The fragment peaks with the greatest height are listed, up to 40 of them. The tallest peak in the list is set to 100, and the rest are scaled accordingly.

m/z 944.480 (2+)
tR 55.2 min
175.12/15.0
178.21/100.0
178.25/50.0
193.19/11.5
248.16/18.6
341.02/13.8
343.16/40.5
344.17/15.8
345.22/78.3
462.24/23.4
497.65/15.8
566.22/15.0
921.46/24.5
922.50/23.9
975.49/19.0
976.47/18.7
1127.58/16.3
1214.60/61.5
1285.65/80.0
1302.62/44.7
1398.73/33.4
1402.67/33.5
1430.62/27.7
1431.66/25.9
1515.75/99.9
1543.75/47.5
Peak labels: 248.16 (y2) | 345.22 (y3) | 1127.58 (y11) | 1214.60 (y12) | 1285.65 (y13) | 1398.73 (y14) | 343.16 (b3) | 1302.62 (b12) | 1543.75 (b15) | 1515.75 (a15)
Best match: LNDFLASASFVDGALPTK, carrying a sodium ion in place of a proton (+21.982 Da) at an undetermined site
ID confidence: about even
Observed mass: 1886.945 Da

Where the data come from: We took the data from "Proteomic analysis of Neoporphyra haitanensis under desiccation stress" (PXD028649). Source species: Pyropia haitanensis. Digestion: trypsin. The peptide ions were fragmented by HCD; the mass spectrometer was Orbitrap Fusion Lumos.